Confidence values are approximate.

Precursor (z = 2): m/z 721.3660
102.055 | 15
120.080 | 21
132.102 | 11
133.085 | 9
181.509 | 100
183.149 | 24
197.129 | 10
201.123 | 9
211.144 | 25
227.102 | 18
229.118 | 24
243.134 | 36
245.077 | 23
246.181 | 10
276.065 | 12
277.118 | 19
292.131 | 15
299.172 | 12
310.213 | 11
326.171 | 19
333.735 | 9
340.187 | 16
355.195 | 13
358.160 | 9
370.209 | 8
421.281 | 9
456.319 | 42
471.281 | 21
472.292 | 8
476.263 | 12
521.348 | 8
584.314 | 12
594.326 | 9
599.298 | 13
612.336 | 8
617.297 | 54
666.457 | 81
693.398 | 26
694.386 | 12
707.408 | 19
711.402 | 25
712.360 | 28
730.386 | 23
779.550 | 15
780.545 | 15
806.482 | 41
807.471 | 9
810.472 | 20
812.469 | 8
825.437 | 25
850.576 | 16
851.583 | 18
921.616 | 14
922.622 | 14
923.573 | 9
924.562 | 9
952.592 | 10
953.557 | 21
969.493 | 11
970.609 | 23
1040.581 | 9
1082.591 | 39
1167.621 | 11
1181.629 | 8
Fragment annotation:
132.102 y(1)
292.131 y(2)
617.297 y(5)
730.386 y(6)
243.134 b(2)
358.160 b(3)
712.360 b(7)
825.437 b(8)
102.055 a(1)
Interpretation: ELDPSAVLPLDC[+57.0215]L
Chance of being right: 98%
Calculated monoisotopic mass: 1440.7170 Da | Backbone bonds with an ion: 6 of 12 | Protein match: Cell cycle and apoptosis regulator protein 2 (CCAR2, Q8N163) | Species: Homo sapiens | Precursor neutral mass: 1440.717 Da | Cleavage: one end was not made by the enzyme | Stretches of unproven order: E1-L2, P4-V7, P9-D11

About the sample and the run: The sample derives from Homo sapiens. The sample: strain: HEK293T; material: cells; genotype: overexpression of FLAG-tagged LARS; extract: anti-FLAG affinity purification, in-gel digest of LARS band. The digest was prepared with trypsin. Which instrument? Orbitrap Eclipse.